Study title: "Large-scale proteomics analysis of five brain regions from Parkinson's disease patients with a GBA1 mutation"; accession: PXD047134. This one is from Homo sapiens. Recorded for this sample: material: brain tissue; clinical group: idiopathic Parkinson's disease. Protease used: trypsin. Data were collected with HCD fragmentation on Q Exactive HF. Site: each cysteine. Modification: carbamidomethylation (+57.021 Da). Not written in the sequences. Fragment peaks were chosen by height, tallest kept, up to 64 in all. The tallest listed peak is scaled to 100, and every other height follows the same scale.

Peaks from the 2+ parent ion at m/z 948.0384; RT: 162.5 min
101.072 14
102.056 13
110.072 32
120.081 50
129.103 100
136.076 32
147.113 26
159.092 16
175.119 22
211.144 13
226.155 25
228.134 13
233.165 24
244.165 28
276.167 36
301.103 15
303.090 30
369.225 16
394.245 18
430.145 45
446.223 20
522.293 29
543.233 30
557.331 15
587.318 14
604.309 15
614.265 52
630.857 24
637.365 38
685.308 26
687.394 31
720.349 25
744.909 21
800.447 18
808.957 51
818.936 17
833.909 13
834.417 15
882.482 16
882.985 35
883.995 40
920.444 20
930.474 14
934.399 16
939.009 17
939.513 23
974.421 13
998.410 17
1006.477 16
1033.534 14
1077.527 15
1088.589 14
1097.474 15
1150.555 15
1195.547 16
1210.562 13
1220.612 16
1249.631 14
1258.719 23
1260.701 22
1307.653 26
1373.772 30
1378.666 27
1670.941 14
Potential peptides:
1. KPPAKDPLADLNIKDFL (high)
Error: +3.1 ppm | Intensity explained: 29% | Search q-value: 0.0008 | Protein: Clathrin coat assembly protein AP180 (SNAP91, O60641) | Location: 891-907 | Species: Homo sapiens
Explained peaks: 120.081 (immonium F) | 226.155 (b2+) | 394.245 (b4+) | 522.293 (y4+) | 630.857 (b12++) | 637.365 (b6+) | 687.394 (b13++) | 800.447 (b15-NH3++) | 808.957 (b15++) | 882.482 (b16++) | 883.995 (y16++) | 939.513 (p-NH3++) | 1258.719 (y11+) | 1260.701 (b12+) | 1373.772 (b13+)